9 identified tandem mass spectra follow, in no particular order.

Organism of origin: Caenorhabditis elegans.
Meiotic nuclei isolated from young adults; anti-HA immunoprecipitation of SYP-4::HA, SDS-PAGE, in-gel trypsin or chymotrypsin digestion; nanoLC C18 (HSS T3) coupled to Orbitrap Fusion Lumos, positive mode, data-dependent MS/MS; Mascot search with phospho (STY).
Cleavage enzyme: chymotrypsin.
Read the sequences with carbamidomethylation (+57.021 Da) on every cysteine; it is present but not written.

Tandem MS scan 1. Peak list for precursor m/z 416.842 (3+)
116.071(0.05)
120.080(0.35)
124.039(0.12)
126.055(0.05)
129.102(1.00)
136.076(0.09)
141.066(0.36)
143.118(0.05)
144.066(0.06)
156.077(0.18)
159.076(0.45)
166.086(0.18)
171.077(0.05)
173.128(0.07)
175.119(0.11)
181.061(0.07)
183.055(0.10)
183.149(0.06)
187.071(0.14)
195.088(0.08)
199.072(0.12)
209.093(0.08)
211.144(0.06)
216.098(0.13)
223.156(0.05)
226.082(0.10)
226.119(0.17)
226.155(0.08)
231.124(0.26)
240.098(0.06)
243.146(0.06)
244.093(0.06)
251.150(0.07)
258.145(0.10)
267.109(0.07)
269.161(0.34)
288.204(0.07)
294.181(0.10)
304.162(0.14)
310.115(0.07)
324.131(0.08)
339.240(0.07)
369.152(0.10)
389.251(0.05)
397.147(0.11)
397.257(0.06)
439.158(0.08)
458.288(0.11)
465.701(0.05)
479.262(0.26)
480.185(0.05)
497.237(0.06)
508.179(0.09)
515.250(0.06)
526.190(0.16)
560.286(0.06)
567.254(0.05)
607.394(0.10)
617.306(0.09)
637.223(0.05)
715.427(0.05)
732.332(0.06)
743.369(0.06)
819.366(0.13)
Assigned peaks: F immonium = 120.08, a2 = 159.08, y1 = 166.09, b2 = 187.07, y2 = 294.18, int DGH = 310.12, int GHE = 324.13, int SDGH = 397.15, int DGHE = 439.16, y8-18^2 = 465.70, y4 = 560.29, y5 = 617.31, y6 = 732.33, y7 = 819.37
Interpretation: GENESDGHEKF
Match confidence: near certain, 99%
Modifications: none
Formula: C51H73N15O22
Intensity explained: 25%
Taxon: Caenorhabditis elegans

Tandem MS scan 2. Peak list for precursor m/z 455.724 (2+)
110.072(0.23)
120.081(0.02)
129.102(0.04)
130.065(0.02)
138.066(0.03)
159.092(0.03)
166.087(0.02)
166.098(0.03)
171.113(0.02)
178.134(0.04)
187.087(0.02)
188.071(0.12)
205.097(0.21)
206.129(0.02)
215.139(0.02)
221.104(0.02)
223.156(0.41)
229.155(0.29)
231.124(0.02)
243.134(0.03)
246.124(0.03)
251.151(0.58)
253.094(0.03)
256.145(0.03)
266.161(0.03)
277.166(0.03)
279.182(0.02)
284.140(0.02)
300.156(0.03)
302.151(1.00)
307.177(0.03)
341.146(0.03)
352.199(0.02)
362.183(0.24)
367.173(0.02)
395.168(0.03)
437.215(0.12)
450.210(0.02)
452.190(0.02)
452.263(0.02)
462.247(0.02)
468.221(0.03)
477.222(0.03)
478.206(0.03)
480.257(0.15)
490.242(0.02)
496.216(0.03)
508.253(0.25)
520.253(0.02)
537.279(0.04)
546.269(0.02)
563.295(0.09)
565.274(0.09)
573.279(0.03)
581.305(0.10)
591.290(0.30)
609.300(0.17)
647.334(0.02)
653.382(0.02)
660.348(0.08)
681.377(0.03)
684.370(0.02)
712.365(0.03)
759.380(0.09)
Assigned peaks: H immonium = 110.07, W immonium = 159.09, y1-18 = 187.09, y1 = 205.10, int LE-28 = 215.14, a2 = 223.16, int LE = 243.13, b2 = 251.15, y2-18 = 284.14, int LEG = 300.16, y2 = 302.15, a3 = 352.20, b3-18 = 362.18, b4 = 437.22, a5 = 480.26, b5-18 = 490.24, b5 = 508.25, a6 = 581.31, b6-18 = 591.29, b6 = 609.30
Interpretation: HLEGATPW
Match confidence: near certain, 99%
Modifications: none
Formula: C42H59N11O12
Intensity explained: 69%
Taxon: Caenorhabditis elegans

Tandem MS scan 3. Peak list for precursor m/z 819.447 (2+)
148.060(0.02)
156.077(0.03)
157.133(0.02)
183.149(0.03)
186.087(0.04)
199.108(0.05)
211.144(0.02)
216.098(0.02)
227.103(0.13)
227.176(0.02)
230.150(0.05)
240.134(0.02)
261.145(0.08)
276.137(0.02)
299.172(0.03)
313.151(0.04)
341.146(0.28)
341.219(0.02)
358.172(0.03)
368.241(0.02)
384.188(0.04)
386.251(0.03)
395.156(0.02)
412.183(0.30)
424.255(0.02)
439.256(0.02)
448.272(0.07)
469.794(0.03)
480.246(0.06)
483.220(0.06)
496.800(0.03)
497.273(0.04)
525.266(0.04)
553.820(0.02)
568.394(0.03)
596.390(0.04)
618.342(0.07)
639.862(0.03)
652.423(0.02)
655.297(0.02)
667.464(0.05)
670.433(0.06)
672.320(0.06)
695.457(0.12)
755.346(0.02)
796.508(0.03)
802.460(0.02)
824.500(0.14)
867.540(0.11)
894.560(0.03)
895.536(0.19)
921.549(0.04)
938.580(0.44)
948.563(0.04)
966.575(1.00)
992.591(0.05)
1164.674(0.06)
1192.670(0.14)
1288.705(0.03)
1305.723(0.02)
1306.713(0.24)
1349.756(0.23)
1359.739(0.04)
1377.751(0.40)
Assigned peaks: y1 = 148.06, int PL-28 = 183.15, int NA = 186.09, int TP = 199.11, int PL = 211.14, int PE = 227.10, int KT = 230.15, int AAP = 240.13, y2 = 261.15, int NAI = 299.17, int PEN = 341.15, b3-18 = 368.24, b3 = 386.25, int APEN = 412.18, int PLVE = 439.26, b8^2 = 448.27, int PENAI = 525.27, a5 = 568.39, b5 = 596.39, y6-17 = 655.30, a6 = 667.46, y6 = 672.32, b6 = 695.46, a7 = 796.51, b7 = 824.50, a8 = 867.54, b8 = 895.54, a9 = 938.58, b9-18 = 948.56, b9 = 966.58, a11 = 1164.67, b11 = 1192.67, b12-18 = 1288.71, b12 = 1306.71, a13 = 1349.76, b13-18 = 1359.74, b13 = 1377.75
Interpretation: RKTPLVEAAPENAIE
Match confidence: near certain, 99%
Modifications: none
Formula: C71H120N20O24
Intensity explained: 84%
Taxon: Caenorhabditis elegans

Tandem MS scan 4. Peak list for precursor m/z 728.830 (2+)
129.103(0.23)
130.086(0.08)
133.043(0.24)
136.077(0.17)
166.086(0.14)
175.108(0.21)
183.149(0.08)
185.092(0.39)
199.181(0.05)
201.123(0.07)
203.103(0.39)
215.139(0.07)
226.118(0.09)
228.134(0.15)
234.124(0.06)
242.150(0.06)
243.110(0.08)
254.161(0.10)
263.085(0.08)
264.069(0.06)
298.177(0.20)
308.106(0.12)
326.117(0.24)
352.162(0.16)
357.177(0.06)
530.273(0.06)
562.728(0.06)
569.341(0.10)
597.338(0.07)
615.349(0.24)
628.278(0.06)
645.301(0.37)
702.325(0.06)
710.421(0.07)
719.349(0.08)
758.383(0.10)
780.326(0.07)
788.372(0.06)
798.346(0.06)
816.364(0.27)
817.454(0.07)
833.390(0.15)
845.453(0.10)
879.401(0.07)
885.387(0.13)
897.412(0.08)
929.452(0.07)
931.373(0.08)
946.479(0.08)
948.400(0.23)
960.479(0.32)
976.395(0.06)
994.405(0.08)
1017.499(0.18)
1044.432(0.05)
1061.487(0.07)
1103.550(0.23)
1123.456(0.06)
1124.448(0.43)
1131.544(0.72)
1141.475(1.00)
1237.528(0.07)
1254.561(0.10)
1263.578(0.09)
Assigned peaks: C(cam) immonium = 133.04, y1 = 166.09, a2 = 175.11, b2-18 = 185.09, b2 = 203.10, int TI = 215.14, int PR = 254.16, b3-18 = 298.18, y2-18 = 308.11, y2 = 326.12, int PRFE = 530.27, y9-17^2 = 562.73, b5 = 569.34, int PRFED = 645.30, int PRFEDG = 702.33, a7 = 817.45, b7 = 845.45, b8 = 960.48, b9 = 1017.50, a10 = 1103.55, y9-18 = 1123.46, y9-17 = 1124.45, b10 = 1131.54, y9 = 1141.48, y10-17 = 1237.53, y10 = 1254.56
Interpretation: TTIPRFEDGNCF
Match confidence: near certain, 99%
Modifications: only the fixed ones
Formula: C63H93N17O21S
Intensity explained: 61%
Taxon: Caenorhabditis elegans

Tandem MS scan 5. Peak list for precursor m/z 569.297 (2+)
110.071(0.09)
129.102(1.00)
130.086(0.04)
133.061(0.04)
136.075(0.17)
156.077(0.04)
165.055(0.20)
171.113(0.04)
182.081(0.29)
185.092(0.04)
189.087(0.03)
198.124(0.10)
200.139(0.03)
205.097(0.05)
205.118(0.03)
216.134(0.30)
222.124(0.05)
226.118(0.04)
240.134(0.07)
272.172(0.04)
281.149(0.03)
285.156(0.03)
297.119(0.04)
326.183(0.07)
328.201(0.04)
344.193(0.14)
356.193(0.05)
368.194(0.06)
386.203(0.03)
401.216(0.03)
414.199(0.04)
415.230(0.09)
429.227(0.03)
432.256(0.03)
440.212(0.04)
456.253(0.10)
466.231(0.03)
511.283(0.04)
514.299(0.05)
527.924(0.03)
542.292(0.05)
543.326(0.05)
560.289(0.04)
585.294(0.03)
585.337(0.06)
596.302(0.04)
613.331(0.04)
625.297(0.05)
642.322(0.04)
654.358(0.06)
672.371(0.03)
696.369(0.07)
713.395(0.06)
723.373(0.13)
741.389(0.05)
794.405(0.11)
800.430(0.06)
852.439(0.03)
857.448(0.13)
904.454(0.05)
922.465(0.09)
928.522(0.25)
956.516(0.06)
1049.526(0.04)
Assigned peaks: Y immonium = 136.08, y1 = 182.08, b2-18 = 198.12, b2 = 216.13, y2 = 281.15, int QGV = 285.16, b3-18 = 326.18, int KQA = 328.20, b3 = 344.19, int KEQ-18 = 368.19, int KEQ = 386.20, int EQGV = 414.20, b4 = 415.23, b8^2 = 429.23, y4 = 466.23, b5 = 543.33, precursor-18^2 = 560.29, b6-18 = 654.36, b6 = 672.37, y6 = 723.37, y7 = 794.41, b7 = 800.43, b8 = 857.45, y8-18 = 904.45, y8 = 922.47, a9 = 928.52, b9 = 956.52
Interpretation: SKQAKEQGVY
Match confidence: near certain, 99%
Modifications: none
Formula: C49H80N14O17
Intensity explained: 47%
Taxon: Caenorhabditis elegans

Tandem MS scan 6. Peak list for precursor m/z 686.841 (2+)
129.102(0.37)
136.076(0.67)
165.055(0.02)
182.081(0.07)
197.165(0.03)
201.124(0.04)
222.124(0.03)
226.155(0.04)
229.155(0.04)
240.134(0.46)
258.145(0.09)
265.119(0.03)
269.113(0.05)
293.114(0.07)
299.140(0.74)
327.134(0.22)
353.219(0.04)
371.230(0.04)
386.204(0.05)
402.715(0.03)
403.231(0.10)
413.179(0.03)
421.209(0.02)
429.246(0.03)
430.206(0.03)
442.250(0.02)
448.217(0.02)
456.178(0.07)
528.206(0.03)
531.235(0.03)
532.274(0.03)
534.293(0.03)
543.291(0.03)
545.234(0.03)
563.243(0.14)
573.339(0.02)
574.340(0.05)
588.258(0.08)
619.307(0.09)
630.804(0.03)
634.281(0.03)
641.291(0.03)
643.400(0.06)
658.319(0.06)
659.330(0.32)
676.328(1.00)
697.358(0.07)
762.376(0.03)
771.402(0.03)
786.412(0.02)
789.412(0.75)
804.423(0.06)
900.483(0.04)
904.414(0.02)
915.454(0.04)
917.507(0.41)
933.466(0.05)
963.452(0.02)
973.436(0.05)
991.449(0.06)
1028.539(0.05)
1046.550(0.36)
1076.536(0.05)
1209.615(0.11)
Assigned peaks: Y immonium = 136.08, int EK-18 = 240.13, int EK = 258.15, int YE-28 = 265.12, int YE = 293.11, a2 = 299.14, b2 = 327.13, int EKI-18 = 353.22, int EKI = 371.23, y3-17 = 386.20, y3 = 403.23, b7^2 = 421.21, int GSER = 430.21, b3 = 456.18, y4 = 532.27, int YEKI = 534.29, y5 = 619.31, y6-18 = 658.32, y6 = 676.33, b5 = 697.36, y7-18 = 771.40, y7 = 789.41, y8-17 = 900.48, y8 = 917.51, y9-18 = 1028.54, y9 = 1046.55, y10 = 1209.62
Interpretation: YYEKIGSERDL
Match confidence: near certain, 99%
Modifications: none
Formula: C61H93N15O21
Intensity explained: 73%
Taxon: Caenorhabditis elegans

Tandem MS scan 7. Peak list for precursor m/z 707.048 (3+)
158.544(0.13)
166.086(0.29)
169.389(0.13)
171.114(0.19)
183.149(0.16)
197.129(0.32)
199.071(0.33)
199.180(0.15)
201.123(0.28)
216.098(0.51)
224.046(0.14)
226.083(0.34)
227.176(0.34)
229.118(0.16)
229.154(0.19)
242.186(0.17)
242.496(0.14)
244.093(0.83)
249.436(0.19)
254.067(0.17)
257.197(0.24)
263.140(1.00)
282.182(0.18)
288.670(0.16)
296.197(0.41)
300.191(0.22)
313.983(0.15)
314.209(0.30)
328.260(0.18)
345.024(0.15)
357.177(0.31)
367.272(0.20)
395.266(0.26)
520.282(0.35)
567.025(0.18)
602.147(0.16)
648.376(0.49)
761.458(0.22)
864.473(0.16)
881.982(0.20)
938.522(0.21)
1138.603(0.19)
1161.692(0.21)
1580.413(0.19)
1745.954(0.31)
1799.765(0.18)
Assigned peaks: int II-28 = 199.18, int SI = 201.12, a2 = 216.10, b2-18 = 226.08, int II = 227.18, int IK = 242.19, b2 = 244.09, int KK = 257.20, y2 = 263.14, int ISI-18 = 296.20, int ISI = 314.21, b3 = 357.18, y4 = 520.28, y5 = 648.38, y6 = 761.46, b15^2 = 864.47, y15^2 = 881.98, y16^2 = 938.52, y10 = 1161.69, y15-17 = 1745.95
Interpretation: NEIQDTEKSISIIKKEML
Match confidence: very likely, 90%
Modifications: none
Formula: C91H159N23O32S
Intensity explained: 59%
Taxon: Caenorhabditis elegans

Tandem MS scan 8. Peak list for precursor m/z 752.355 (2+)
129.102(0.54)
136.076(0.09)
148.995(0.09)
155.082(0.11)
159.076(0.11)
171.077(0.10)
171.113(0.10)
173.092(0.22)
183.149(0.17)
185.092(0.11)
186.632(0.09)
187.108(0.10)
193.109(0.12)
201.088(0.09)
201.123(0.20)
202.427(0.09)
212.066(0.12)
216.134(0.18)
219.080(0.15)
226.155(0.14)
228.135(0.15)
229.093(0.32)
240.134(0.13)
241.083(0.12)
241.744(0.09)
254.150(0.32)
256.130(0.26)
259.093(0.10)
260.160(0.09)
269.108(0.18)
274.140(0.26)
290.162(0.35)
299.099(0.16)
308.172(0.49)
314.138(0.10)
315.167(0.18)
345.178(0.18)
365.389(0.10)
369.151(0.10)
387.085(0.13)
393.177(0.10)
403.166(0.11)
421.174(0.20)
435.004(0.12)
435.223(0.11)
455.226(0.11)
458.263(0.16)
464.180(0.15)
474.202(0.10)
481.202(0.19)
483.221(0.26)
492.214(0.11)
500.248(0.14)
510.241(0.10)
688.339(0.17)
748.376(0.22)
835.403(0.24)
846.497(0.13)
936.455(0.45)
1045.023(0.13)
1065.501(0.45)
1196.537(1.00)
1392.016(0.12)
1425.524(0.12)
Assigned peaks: b2 = 171.11, b3-18 = 290.16, b3 = 308.17, y7 = 748.38, y8 = 835.40, y9 = 936.46, y10 = 1065.50, y11 = 1196.54
Interpretation: GIHMETSGPGRTNF
Match confidence: very likely, 90%
Modifications: none
Formula: C63H98N20O21S
Intensity explained: 28%
Taxon: Caenorhabditis elegans

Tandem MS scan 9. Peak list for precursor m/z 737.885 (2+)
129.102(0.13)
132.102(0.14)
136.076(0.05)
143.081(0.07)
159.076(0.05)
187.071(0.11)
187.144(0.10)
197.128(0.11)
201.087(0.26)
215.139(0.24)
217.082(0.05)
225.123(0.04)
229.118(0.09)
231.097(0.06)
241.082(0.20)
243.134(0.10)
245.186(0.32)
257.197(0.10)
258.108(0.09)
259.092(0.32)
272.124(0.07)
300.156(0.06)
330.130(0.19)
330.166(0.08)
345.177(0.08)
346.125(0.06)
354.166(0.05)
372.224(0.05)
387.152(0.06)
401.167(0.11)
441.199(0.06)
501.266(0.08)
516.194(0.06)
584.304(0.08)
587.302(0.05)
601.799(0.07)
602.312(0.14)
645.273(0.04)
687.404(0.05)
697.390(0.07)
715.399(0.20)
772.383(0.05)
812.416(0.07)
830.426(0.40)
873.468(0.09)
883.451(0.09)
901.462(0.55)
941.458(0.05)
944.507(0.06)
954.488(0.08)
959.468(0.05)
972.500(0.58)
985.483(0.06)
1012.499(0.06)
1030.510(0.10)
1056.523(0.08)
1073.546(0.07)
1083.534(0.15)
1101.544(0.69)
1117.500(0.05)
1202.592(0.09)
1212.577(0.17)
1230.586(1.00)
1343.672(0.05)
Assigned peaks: y1 = 132.10, int AA = 143.08, int DA-28 = 159.08, int DA = 187.07, int TL-28 = 187.14, int TL-18 = 197.13, int AE = 201.09, int TL = 215.14, int EI-18 = 225.12, int LD = 229.12, int ET = 231.10, int EE-18 = 241.08, int EI = 243.13, y2 = 245.19, b2 = 257.20, int DAA = 258.11, int EE = 259.09, int AAE = 272.12, int LDA = 300.16, int AEE = 330.13, int TLD = 330.17, int DET = 346.13, b3 = 372.22, int DAAE = 387.15, int AAEE = 401.17, b4 = 501.27, b5-18 = 584.30, b5 = 602.31, a6 = 687.40, b6-18 = 697.39, b6 = 715.40, b7-18 = 812.42, b7 = 830.43, a8 = 873.47, b8-18 = 883.45, b8 = 901.46, a9 = 944.51, b9-18 = 954.49, b9 = 972.50, a10 = 1073.55, b10-18 = 1083.53, b10 = 1101.54, a11 = 1202.59, b11-18 = 1212.58, b11 = 1230.59, b12 = 1343.67
Interpretation: KKDETLDAAEEIL
Match confidence: near certain, 99%
Modifications: none
Formula: C63H107N15O25
Intensity explained: 87%
Taxon: Caenorhabditis elegans